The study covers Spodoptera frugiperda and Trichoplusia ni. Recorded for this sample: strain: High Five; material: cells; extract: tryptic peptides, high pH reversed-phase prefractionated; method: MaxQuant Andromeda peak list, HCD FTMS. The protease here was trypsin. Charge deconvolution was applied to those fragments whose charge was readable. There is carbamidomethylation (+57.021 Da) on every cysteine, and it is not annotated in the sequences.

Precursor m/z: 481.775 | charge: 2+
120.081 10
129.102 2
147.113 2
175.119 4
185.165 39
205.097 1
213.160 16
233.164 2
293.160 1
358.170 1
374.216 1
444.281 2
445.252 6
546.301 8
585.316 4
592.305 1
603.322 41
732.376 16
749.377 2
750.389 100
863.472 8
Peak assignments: y1 175.12, y3 374.22, y4 445.25, y5 546.30, y6 603.32, y7 750.39, y8 863.47, b2 213.16, y6-H2O 585.32, y6-H2O++ 293.16, y7-H2O 732.38, a2 185.17, int. FG 205.10, int. GTAQ 358.17, imm. F 120.08
Possible sequences:
  VLFGTAQAR | 99%
Calculated mass: 961.5345 Da
Cleavages seen: 7 of 8
From protein: ceramide glucosyltransferase (LOC113494284, A0A7E5VJI4)
Precursor neutral mass: 961.535 Da